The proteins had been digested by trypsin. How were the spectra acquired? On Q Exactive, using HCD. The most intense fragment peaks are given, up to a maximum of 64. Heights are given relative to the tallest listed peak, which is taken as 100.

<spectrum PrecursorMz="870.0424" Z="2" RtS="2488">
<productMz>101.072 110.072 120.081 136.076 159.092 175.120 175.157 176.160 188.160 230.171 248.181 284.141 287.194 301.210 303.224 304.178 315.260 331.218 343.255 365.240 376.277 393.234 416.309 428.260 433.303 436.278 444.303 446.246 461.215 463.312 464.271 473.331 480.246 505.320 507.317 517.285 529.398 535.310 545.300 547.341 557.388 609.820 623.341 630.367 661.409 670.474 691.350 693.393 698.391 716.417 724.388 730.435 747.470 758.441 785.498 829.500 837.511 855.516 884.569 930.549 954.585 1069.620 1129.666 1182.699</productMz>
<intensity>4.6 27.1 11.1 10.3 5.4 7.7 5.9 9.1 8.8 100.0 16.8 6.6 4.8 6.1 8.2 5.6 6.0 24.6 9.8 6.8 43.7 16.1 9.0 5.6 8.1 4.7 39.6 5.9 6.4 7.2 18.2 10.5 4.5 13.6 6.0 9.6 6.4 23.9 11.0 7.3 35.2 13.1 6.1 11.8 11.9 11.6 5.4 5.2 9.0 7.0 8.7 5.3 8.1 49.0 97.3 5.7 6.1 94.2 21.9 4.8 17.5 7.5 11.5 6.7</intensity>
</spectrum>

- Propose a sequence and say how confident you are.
  [TMT6plex]-TLILDVPPGVEK[TMT6plex], probability 0.99

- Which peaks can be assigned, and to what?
  230.171 -> whole tag, 303.224 -> a1+, 331.218 -> b1+, 376.277 -> y1+, 416.309 -> a2+, 428.260 -> y6++, 444.303 -> b2+, 480.246 -> internal PPGVE, 505.320 -> y2+, 535.310 -> y8++, 557.388 -> b3+, 661.409 -> y4+, 670.474 -> b4+, 785.498 -> b5+, 837.511 -> y6-H2O+, 855.516 -> y6+, 884.569 -> b6+, 954.585 -> y7+, 1069.620 -> y8+, 1182.699 -> y9+

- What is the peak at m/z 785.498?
  m/z 785.498 is b5+: the first 5 residues (TLILD), charge 1+.

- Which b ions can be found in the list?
  b1, b2, b3, b4, b5 and b6.

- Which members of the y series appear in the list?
  y1, y2, y4, y6, y7, y8 and y9.

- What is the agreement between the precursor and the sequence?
  m/z calculated: 870.0396. Resulting error: +3.2 ppm.